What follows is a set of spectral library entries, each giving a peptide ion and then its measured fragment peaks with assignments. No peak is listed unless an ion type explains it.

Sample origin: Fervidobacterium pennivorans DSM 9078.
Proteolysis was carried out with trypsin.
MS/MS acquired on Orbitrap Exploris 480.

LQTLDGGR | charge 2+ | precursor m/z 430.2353
129.113 2 imm(R); 158.092 8 y1-NH3; 175.119 20 y1
214.156 4 a2; 225.123 19 b2-NH3; 242.150 31 b2
272.136 4 y3-NH3; 289.162 61 y3; 343.198 5 b3
364.686 8 y7-H2O^2+; 386.177 2 y4-H2O; 387.162 6 y4-NH3
404.189 30 y4; 600.305 6 y6-H2O; 601.300 7 y6-NH3
618.320 100 y6; 728.373 5 y7-H2O; 729.354 20 y7-NH3
746.378 9 y7
How sure: 99%

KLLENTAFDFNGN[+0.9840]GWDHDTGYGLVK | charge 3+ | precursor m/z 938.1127
120.080 43 imm(F); 129.102 100 y1-H2O; 130.086 21 y1-NH3
136.076 11 imm(Y); 147.113 47 y1; 159.092 12 imm(W)
216.098 10 int. NT; 224.175 6 b2-H2O; 229.154 5 y2-NH3
242.185 8 b2; 246.181 25 y2; 287.137 5 int. NTA
337.258 10 b3-H2O; 355.269 8 b3; 416.287 14 y4
484.312 9 b4; 495.257 10 y9^2+; 552.769 7 y10^2+
581.327 9 b5-NH3; 636.371 10 y6; 665.311 5 y12-H2O^2+
674.318 26 y12^2+; 699.414 7 b6; 731.834 7 y13^2+
737.422 22 y7; 760.340 11 y14^2+; 760.841 12 y14^2+ isotope
770.447 10 b7; 817.359 6 y15^2+; 817.857 6 y15^2+ isotope
852.448 21 y8; 890.904 7 y16^2+; 891.402 12 y16^2+ isotope
917.499 9 b8; 932.439 13 precursor-NH3^3+; 948.403 7 y17^2+
989.521 21 y9; 1021.943 12 y18^2+; 1032.531 25 b9
1057.481 8 y19^2+; 1104.537 16 y10; 1107.997 7 y20^2+
1165.022 6 y21^2+; 1179.594 8 b10; 1199.007 5 b21^2+
1219.033 6 b22-NH3^2+; 1220.548 5 y22-H2O^2+; 1227.523 7 b22^2+
1228.036 16 b22^2+ isotope; 1284.082 6 b23^2+; 1284.593 10 b23^2+ isotope
1293.622 6 b11; 1334.108 6 y24-NH3^2+; 1347.606 15 y12
1462.642 6 y13; 1519.680 11 y14; 1633.711 6 y15
How sure: 98%